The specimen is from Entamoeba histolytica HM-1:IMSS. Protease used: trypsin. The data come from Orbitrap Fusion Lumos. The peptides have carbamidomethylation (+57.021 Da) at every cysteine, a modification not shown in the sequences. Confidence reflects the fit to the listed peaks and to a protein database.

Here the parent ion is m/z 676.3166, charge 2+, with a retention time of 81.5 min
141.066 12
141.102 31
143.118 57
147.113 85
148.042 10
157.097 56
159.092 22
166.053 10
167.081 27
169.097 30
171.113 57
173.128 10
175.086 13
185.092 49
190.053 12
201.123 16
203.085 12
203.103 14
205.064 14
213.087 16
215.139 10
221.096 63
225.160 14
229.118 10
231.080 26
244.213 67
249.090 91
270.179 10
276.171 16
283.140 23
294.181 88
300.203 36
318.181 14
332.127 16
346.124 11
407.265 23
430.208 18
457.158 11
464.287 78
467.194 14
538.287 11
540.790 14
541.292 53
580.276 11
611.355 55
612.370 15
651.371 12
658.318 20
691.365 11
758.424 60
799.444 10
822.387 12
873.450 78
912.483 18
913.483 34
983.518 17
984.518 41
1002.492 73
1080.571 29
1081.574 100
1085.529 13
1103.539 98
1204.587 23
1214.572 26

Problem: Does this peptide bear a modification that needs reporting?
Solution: Yes, record oxidation on M1.

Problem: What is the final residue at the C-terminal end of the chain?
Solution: K, that is, lysine.

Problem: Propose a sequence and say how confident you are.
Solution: M(ox)TTEDFFGLFK
Reliability: confident, 99%

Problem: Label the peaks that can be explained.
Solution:
* 147.113 = y1
* 185.092 = b2-64
* 203.103 = TT internal
* 221.096 = a2
* 231.080 = b2-18
* 249.090 = b2
* 276.171 = y2-18
* 294.181 = y2
* 318.181 = FGL internal
* 332.127 = b3-18
* 346.124 = TED internal
* 407.265 = y3
* 464.287 = y4
* 467.194 = DFFG internal
* 611.355 = y5
* 758.424 = y6
* 873.450 = y7
* 1002.492 = y8
* 1085.529 = y9-18
* 1103.539 = y9
* 1204.587 = y10
Looks chimeric with: GLVPANFIDYIK [z=2] - b2 171.113, b3 270.179, y4 538.287, y5 651.371, y7 912.483, y8 983.518, y9 1080.571